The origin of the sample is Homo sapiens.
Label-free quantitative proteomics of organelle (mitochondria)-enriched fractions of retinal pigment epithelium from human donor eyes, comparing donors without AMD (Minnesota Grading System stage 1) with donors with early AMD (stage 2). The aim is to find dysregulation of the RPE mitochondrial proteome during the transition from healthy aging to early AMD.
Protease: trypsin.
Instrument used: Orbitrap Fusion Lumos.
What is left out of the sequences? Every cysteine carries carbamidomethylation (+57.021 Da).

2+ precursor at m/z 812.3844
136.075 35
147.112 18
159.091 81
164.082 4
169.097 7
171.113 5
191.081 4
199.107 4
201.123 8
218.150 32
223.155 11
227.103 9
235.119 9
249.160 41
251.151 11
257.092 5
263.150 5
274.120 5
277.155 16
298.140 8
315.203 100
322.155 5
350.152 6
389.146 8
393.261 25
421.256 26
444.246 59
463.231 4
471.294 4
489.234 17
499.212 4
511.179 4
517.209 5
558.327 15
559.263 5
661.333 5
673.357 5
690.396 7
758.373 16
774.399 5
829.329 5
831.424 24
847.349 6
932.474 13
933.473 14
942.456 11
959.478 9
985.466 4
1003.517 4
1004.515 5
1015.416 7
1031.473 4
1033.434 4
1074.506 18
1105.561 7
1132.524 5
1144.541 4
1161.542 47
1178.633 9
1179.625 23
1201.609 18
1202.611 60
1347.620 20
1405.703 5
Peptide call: LYWSDQGTDSGVPAK [high]
Formula: C72H106N18O25; Precursor mass error: -2.1 ppm; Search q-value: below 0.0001; From protein: Low-density lipoprotein receptor-related protein 2 (LRP2, P98164); Measured neutral mass: 1622.754 Da; Order taken from the database: L1-Y2, G11-V12
Matched peaks: 136.075 (imm(Y)), 147.112 (y1), 159.091 (imm(W)), 169.097 (int(PA)), 201.123 (y2-NH3), 218.150 (y2), 249.160 (a2), 274.120 (int(WS)), 277.155 (b2), 315.203 (y3), 322.155 (int(YW-CO)), 350.152 (int(YW)), 389.146 (int(WSD)), 463.231 (b3), 471.294 (y5), 558.327 (y6), 673.357 (y7), 774.399 (y8), 831.424 (y9), 942.456 (y10-NH3), 959.478 (y10), 1074.506 (y11), 1161.542 (y12), 1347.620 (y13)
Further peaks fit a co-eluting peptide: AVLHPTAPLYDPEAK (2+, m/z 811.43): 171.113 (b2), 421.256 (b4), 444.246 (y4), 690.396 (b7), 932.474 (y8), 1003.517 (y9), 1201.609 (y11)